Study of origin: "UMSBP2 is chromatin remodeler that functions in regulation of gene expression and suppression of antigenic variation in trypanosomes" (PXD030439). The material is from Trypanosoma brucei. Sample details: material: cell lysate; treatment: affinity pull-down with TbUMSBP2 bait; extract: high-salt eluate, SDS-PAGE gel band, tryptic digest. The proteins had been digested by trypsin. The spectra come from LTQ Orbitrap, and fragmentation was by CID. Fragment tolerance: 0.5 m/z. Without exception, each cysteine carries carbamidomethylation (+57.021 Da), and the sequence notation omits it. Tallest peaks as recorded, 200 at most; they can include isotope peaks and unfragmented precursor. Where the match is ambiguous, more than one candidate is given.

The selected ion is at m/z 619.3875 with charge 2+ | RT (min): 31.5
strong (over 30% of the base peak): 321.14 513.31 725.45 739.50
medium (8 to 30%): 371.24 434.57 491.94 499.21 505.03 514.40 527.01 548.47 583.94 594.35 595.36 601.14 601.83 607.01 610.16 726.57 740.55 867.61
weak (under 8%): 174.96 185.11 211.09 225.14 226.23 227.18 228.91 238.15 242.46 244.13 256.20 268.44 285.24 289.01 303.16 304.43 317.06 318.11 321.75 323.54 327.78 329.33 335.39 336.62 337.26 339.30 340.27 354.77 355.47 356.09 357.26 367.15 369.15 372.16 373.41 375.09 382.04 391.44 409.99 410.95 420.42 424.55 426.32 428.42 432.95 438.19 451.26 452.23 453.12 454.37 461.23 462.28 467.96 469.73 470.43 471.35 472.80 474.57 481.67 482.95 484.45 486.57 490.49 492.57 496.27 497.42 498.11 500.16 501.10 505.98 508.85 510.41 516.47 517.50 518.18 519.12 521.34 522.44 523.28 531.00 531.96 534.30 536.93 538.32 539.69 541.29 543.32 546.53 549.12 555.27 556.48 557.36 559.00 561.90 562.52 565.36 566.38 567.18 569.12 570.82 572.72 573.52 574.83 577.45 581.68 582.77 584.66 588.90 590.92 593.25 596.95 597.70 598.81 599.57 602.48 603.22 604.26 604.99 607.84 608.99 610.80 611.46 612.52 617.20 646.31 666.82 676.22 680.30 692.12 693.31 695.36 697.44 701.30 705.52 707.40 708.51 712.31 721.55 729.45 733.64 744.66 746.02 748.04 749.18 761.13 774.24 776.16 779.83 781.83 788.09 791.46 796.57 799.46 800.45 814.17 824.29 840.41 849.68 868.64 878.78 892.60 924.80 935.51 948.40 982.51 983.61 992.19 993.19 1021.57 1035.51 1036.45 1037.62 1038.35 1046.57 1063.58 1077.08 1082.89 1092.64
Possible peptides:
* AALDKLLPIQR (99%)
Modified residues: none
Elemental formula: C56H100N16O15
Calculated mass: 1236.7554 Da
Mass error: +4.1 ppm
Matched intensity: 48%
Bonds covered: 9 of 10
Protein: Pyruvate, phosphate dikinase (Tb11.02.4150, Q385E1)
Location: 615-625
Stretches of unproven order: P8-I9
Annotation: 256.20 b3, 303.16 y2, 371.24 b4, 372.16 b4 13C, 434.57 y7++, 491.94 y8++, 496.27 y4-NH3, 497.42 y4-NH3 13C, 499.21 b5, 500.16 b5 13C, 513.31 y4, 514.40 y4 13C, 548.47 y9++, 583.94 y10++, 594.35 b6-H2O, 610.16 prec-H2O++, 612.52 b6, 707.40 b7-H2O, 708.51 b7-H2O 13C, 725.45 b7, 726.57 b7 13C, 739.50 y6, 740.55 y6 13C, 867.61 y7, 868.64 y7 13C, 935.51 b9, 982.51 y8, 983.61 y8 13C, 1063.58 b10